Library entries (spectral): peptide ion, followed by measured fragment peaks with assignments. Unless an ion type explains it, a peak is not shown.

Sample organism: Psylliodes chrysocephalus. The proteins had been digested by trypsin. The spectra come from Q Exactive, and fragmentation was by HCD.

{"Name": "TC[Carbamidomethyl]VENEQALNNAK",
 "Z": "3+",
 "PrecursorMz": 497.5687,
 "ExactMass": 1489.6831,
 "mass": [129.102, 130.087, 147.113, 262.086, 332.192, 361.154, 429.211, 446.236, 490.194, 604.239, 630.357],
 "relInt": [999, 258, 346, 388, 83, 214, 86, 318, 149, 166, 585],
 "label": ["y1-H2O", "y1-NH3", "y1", "b2", "y3", "b3", "y4-NH3", "y4", "b4", "b5", "y6"]}
Confidence: 99%

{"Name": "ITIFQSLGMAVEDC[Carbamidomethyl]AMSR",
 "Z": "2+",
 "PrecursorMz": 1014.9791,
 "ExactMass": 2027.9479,
 "mass": [175.119, 187.144, 197.129, 215.139, 310.213, 490.264, 624.255, 739.276, 868.328, 967.399, 1038.431, 1169.468, 1226.496, 1339.578, 1426.613, 1554.656],
 "relInt": [207, 115, 306, 287, 428, 107, 198, 195, 257, 270, 432, 250, 999, 271, 507, 186],
 "label": ["y1", "a2", "b2-H2O", "b2", "b3-H2O", "int. TIFQ", "y5", "y6", "y7", "y8", "y9", "y10", "y11", "y12", "y13", "y14"]}
Confidence: 99%